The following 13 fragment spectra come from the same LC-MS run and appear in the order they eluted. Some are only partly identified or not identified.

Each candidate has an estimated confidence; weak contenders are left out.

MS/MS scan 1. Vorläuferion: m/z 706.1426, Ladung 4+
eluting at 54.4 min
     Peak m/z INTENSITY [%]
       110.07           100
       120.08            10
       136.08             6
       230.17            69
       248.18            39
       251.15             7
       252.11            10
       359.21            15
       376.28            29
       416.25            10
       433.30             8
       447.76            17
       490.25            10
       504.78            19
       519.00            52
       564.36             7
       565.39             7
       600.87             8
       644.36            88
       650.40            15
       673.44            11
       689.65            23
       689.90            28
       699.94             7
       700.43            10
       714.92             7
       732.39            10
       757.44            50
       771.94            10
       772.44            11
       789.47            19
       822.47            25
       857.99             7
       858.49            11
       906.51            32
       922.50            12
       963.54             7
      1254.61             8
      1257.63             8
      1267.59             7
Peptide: [+229.1629]-WIDIHNPATNEVVGRVPQSTK[+229.1629] with an M+2 precursor (fairly high, 95%)
Peak assignments: 110.07 imm. H; 644.36 b3; 230.17 tag ion; 757.44 b4; 906.51 y15 2+; 376.28 y1; 822.47 y13 2+; 789.47 y5; 504.78 b6 2+; 447.76 b5 2+; 650.40 y10 2+; 858.49 y14 2+ M+1; 772.44 y5-NH3; 771.94 y12 2+; 416.25 b1; 252.11 HN internal; 600.87 y9 2+; 564.36 y3; 857.99 y14 2+; 963.54 y16 2+; 714.92 y11 2+; 251.15 IH internal

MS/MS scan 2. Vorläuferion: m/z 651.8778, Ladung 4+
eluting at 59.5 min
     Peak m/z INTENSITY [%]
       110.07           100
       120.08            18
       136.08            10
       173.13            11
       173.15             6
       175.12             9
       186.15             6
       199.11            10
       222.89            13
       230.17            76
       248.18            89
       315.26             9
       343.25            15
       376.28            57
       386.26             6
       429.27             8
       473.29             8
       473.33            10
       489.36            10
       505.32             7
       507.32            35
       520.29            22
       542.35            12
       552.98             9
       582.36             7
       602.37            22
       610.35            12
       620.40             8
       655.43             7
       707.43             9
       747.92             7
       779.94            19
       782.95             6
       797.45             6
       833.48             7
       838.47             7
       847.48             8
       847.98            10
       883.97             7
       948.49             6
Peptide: [+229.1629]-ITAFVVERSFGGVTHGLPEK[+229.1629] with an M+2 precursor (medium, 70%)
Peak assignments: 110.07 imm. H; 230.17 tag ion; 376.28 y1; 602.37 y3; 120.08 imm. F; 343.25 b1; 847.98 b14 2+ M+1; 315.26 a1; 847.48 b14 2+; 505.32 y2; 838.47 b14-H2O 2+

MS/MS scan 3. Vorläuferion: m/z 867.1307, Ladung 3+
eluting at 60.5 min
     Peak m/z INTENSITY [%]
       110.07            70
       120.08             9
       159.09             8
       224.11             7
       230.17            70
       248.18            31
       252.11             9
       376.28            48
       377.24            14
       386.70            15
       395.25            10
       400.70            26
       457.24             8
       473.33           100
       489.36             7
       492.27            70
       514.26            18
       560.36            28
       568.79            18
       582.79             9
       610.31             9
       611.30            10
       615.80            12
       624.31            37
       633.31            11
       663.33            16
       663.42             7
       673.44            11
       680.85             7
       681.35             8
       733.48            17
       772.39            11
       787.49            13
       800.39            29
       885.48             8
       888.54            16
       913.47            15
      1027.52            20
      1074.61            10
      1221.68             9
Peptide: [+229.1629]-FN[+0.9840]GGGHINHTIFWTNLSPK[+229.1629] (high, 99%)
Peak assignments: 473.33 y2; 110.07 imm. H; 230.17 tag ion; 492.27 b2; 376.28 y1; 624.31 b10-H2O 2+; 800.39 b6; 560.36 y3; 400.70 b6 2+; 1027.52 b8; 514.26 b8 2+; 888.54 y6; 663.33 b5; 913.47 b7; 377.24 b1; 787.49 y5; 673.44 y4; 772.39 a6; 633.31 b10 2+; 1074.61 y7; 120.08 imm. F; 582.79 b9 2+; 1221.68 y8; 252.11 NH internal; 885.48 a7; 681.35 b11-H2O 2+ M+1; 457.24 b7 2+; 159.09 imm. W; 680.85 b11-H2O 2+; 224.11 NH-CO internal

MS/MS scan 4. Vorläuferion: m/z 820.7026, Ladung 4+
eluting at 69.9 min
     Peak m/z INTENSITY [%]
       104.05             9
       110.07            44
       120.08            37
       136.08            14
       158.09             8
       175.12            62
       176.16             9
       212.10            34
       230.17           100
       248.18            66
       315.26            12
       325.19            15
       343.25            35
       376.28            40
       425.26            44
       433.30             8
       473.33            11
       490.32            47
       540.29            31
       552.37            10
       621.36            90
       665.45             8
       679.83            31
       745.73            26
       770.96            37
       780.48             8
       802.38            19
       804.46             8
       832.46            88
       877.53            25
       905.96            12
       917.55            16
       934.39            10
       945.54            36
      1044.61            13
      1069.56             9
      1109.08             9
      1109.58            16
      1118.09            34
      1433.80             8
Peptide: [+229.1629]-LFMPNLVPPK[+229.1629]IPDGERVDFDDIHR with an M+1 precursor (high, 99%)
Peak assignments: 230.17 tag ion; 621.36 b3; 832.46 b5; 175.12 y1; 490.32 b2; 110.07 imm. H; 425.26 y3; 120.08 imm. F; 945.54 b6; 343.25 b1; 212.10 PN internal; 1118.09 y17 2+; 540.29 y4; 679.83 y11 2+; 745.73 y17 3+; 877.53 PPK[+229.1629]IPD internal; 802.38 y6; 917.55 a6; 1109.58 y17-NH3 2+; 325.19 PNL internal; 1044.61 b7; 315.26 a1; 552.37 PPK[+229.1629] internal; 1069.56 y16 2+; 1109.08 y17-H2O 2+; 104.05 imm. M; 665.45 PPK[+229.1629]I internal; 804.46 a5; 158.09 y1-NH3; 780.48 PK[+229.1629]IPD internal

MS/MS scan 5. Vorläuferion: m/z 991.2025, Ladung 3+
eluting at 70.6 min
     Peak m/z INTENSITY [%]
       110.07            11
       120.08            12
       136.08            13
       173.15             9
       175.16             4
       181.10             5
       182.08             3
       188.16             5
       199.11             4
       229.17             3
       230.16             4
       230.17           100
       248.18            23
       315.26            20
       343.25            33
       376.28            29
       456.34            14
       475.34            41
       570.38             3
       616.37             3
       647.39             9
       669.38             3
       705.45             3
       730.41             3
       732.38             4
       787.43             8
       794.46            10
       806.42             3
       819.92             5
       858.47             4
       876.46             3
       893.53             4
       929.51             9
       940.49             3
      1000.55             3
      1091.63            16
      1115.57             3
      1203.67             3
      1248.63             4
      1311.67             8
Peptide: [+229.1629]-LLC[+57.0215]GGGAAADRGYFIQPTVFGDVK[+229.1629] with an M+1 precursor (high, 99%)
Peak assignments: 230.17 tag ion; 475.34 y2; 343.25 b1; 376.28 y1; 315.26 a1; 1091.63 y8; 456.34 b2; 136.08 imm. Y; 120.08 imm. F; 794.46 y5; 929.51 b8; 647.39 y4; 1311.67 b12-NH3; 787.43 b6; 181.10 PT-H2O internal; 819.92 b14 2+; 199.11 PT internal; 858.47 b7; 893.53 y6; 1248.63 b22 2+; 876.46 b15 2+; 730.41 b5; 940.49 b16 2+; 1115.57 b10; 616.37 b3; 1000.55 b9

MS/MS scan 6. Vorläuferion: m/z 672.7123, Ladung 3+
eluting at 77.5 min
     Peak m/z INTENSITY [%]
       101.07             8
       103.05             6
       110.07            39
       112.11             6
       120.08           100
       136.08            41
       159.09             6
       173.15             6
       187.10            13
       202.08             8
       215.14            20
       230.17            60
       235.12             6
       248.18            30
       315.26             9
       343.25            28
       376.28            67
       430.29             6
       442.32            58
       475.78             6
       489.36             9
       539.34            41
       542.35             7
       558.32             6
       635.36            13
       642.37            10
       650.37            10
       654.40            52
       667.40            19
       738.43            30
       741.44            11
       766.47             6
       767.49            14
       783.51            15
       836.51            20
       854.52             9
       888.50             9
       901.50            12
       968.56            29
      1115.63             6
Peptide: [+229.1629]-LVPDLSNFYAQYK[+229.1629] (high, 99%)
Peak assignments: 120.08 imm. F; 376.28 y1; 230.17 tag ion; 442.32 b2; 654.40 b4; 136.08 imm. Y; 539.34 y2; 738.43 y4; 968.56 b7; 343.25 b1; 836.51 b6-H2O; 667.40 y3; 767.49 b5; 901.50 y5; 650.37 y3-NH3; 854.52 b6; 315.26 a1; 202.08 SN internal; 101.07 imm. Q; 1115.63 b8

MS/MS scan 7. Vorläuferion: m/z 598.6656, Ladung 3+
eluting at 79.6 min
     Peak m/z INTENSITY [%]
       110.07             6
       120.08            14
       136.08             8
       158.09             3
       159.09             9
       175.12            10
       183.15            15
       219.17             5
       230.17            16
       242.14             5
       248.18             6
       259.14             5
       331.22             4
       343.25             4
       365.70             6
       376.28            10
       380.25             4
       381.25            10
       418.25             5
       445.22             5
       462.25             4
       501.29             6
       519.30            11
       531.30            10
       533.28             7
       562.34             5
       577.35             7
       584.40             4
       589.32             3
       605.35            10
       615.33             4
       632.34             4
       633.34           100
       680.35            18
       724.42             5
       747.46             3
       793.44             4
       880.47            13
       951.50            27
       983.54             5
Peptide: [+229.1629]-TSTNPIASIFAWTR (high, 99%)
Peak assignments: 633.34 b4; 951.50 y8; 680.35 y5; 230.17 tag ion; 120.08 imm. F; 880.47 y7; 519.30 b3; 175.12 y1; 605.35 a4; 159.09 imm. W; 533.28 y4; 501.29 b3-H2O; 418.25 b2; 259.14 y2-NH3; 445.22 y3-NH3; 983.54 b8-H2O; 615.33 b4-H2O; 793.44 y6; 462.25 y3; 331.22 b1; 158.09 y1-NH3

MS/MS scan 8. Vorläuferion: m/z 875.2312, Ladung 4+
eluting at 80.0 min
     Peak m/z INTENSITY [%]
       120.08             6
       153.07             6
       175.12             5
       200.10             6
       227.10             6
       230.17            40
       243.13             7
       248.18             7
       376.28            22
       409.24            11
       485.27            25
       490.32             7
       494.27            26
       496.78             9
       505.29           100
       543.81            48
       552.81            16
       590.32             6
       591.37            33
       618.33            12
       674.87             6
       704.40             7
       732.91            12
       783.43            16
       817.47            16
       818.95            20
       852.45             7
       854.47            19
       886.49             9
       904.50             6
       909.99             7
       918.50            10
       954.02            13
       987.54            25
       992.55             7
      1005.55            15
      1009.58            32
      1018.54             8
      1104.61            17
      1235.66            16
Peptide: [+229.1629]-FITPESTVMLLEAQAATGGIIDPHRNEK[+229.1629] with an M+1 precursor (high, 99%)
Peak assignments: 505.29 y6 2+; 230.17 tag ion; 591.37 b3; 1009.58 y6; 987.54 b7-H2O; 376.28 y1; 818.95 y13 2+; 854.47 y14 2+; 1104.61 b8; 1235.66 b9; 817.47 b5; 783.43 y12 2+; 1005.55 b7; 954.02 y16 2+; 732.91 y11 2+; 918.50 y15 2+; 496.78 y6-NH3 2+; 886.49 b6-H2O; 1018.54 y17 2+; 704.40 y10 2+; 909.99 y15-NH3 2+; 992.55 y6-NH3; 490.32 b2; 243.13 LE internal; 120.08 imm. F; 904.50 b6; 227.10 PE internal; 200.10 AQ internal

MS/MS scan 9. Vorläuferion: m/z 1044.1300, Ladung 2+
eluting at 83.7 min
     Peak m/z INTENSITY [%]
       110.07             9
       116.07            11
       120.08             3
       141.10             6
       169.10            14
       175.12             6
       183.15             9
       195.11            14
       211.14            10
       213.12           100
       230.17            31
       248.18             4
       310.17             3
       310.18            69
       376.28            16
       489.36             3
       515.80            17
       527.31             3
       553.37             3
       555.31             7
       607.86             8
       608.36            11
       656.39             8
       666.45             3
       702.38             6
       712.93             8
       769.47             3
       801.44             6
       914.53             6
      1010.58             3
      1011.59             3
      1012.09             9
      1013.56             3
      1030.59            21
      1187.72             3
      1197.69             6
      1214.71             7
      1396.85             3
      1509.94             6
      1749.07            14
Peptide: [+229.1629]-RIALTMDLAPLLPAAPPP with an M+1 precursor (fairly high, 90%)
Peak assignments: 213.12 y2; 310.18 y3; 230.17 tag ion; 1030.59 b7; 169.10 AP internal; 195.11 y2-H2O; 116.07 y1; 608.36 b9 2+ M+1; 211.14 PL internal; 183.15 PL-CO internal; 607.86 b9 2+; 656.39 b10 2+; 712.93 b11 2+; 1214.71 b9; 1197.69 b9-NH3; 141.10 AP-CO internal; 666.45 b4-NH3; 1013.56 b7-NH3; 553.37 b3-NH3; 769.47 b12 2+

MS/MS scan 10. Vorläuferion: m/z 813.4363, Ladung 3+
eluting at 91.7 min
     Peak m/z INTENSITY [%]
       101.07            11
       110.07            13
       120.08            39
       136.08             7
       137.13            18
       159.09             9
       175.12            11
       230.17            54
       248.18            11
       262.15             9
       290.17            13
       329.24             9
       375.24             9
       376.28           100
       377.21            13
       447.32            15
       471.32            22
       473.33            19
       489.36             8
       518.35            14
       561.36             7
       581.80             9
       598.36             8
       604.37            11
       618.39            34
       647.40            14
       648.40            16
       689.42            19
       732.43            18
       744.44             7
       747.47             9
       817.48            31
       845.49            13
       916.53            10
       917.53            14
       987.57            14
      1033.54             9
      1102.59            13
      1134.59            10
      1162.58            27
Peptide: [+229.1629]-VAAFAQFGSDLDAATQQLLSR (high, 99%)
Peak assignments: 230.17 tag ion; 120.08 imm. F; 618.39 b4; 817.48 b6; 471.32 b3; 689.42 b5; 987.57 y9; 845.49 y7; 1102.59 y10; 175.12 y1; 101.07 imm. Q; 916.53 y8; 329.24 b1; 375.24 y3; 262.15 y2; 744.44 y6

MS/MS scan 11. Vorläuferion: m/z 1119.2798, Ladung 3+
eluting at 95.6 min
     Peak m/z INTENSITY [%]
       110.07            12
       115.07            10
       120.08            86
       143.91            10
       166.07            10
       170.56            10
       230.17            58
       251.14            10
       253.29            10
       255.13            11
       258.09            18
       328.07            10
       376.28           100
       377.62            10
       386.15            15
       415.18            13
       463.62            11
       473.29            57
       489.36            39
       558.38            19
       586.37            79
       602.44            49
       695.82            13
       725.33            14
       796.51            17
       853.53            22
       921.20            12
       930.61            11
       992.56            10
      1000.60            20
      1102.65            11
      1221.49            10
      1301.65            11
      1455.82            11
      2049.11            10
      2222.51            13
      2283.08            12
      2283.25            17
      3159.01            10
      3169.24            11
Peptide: [+229.1629]-GVSLPLGFTFSFPC[+57.0215]QQNSLDQSILLK[+229.1629] with an M+1 precursor (fairly high, 85%)
Peak assignments: 376.28 y1; 120.08 imm. F; 586.37 b4; 230.17 tag ion; 473.29 b3; 602.44 y3; 489.36 y2; 853.53 b7; 1000.60 b8; 558.38 a4; 258.09 PC[+57.0215] internal; 796.51 b6; 386.15 PC[+57.0215]Q internal; 930.61 y6

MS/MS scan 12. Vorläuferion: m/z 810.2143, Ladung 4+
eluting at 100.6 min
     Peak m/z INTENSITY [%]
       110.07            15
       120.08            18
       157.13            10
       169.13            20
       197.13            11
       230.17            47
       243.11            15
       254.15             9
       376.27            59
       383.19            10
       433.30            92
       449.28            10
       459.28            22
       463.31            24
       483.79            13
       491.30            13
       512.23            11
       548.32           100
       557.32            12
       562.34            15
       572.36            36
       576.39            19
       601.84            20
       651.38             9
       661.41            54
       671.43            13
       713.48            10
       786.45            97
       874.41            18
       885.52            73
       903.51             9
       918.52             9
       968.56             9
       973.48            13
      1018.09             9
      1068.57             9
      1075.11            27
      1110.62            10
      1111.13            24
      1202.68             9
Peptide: [+229.1629]-TGAIVDVPVGEELLGRVVDALGNAIDGK[+229.1629] with an M+2 precursor (high, 99%)
Peak assignments: 548.32 y3; 786.45 b6; 433.30 y2; 885.52 b7; 376.27 y1; 661.41 y4; 230.17 tag ion; 572.36 b4; 1075.11 b19 2+; 1111.13 b20 2+ M+1; 459.28 b3; 169.13 VP-CO internal; 243.11 GNA internal; 671.43 b5; 512.23 PVGEE internal; 197.13 VP internal; 383.19 PVGE internal; 1110.62 b20 2+; 254.15 PVG internal; 918.52 b16 2+; 903.51 y7

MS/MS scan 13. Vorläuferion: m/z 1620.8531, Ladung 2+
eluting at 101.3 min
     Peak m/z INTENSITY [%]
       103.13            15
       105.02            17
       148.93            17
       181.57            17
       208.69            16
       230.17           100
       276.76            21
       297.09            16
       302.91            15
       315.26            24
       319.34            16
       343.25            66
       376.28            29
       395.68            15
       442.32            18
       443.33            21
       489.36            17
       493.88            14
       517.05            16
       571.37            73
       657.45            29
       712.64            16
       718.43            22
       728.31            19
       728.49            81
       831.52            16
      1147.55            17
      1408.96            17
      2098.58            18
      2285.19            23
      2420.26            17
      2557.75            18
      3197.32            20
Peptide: [+229.1629]-IVEFLQSFDEITAMTGDGVNDAPALK[+229.1629] with an M+1 precursor (fairly high, 90%)
Peak assignments: 230.17 tag ion; 728.49 y5; 571.37 b3; 343.25 b1; 376.28 y1; 657.45 y4; 315.26 a1; 718.43 b4; 442.32 b2; 489.36 y2; 831.52 b5

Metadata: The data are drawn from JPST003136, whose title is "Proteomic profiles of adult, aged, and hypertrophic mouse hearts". This one is from Mus musculus. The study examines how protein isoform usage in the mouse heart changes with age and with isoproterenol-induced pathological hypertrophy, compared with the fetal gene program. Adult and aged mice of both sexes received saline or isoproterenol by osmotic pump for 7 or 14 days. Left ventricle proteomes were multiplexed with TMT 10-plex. The sample: strain: C57BL/6J; material: heart left ventricle. Proteolytic enzyme: trypsin. Mass spectrometer Q Exactive, fragmentation HCD.